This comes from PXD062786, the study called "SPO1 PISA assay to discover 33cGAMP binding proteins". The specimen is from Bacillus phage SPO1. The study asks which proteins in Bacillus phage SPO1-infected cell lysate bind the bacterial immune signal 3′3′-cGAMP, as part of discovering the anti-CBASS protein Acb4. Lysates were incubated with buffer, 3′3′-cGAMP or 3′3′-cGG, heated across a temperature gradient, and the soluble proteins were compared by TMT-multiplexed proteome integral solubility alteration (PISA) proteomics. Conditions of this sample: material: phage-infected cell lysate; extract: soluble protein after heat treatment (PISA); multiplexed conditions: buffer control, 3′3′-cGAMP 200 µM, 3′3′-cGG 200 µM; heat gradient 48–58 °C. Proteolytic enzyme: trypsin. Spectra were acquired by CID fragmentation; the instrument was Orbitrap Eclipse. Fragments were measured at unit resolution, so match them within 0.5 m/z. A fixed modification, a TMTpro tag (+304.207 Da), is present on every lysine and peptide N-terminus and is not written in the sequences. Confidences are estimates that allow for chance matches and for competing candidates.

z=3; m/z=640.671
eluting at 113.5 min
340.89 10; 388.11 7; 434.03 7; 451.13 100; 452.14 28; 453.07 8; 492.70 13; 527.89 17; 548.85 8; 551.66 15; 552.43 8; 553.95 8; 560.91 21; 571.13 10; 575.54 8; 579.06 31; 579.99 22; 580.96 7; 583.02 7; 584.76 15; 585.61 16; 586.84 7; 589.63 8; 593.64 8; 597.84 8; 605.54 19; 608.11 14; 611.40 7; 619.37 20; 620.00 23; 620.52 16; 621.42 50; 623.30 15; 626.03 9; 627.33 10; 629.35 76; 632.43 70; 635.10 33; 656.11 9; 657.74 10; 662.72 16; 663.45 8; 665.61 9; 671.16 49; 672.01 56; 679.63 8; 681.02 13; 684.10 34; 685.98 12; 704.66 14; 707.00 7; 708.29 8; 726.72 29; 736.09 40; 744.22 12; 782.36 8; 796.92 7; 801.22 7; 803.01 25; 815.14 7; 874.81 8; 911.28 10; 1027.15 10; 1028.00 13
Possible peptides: {"SWEFEADATQK": "98%"}
Modifications: only the fixed ones | Formula: C74[13C]14H132N16[15N]4O27 | Monoisotopic mass: 1918.9922 Da | Matched intensity: 28% | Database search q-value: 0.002
Annotated peaks: 340.89 is y3(2+); 434.03 is y5(2+); 451.13 is y1; 452.14 is y1 iso1; 492.70 is b5(2+); 527.89 is b6(2+); 585.61 is b7(2+); 635.10 is parent-H2O(3+); 671.16 is b9(2+); 672.01 is y9(2+)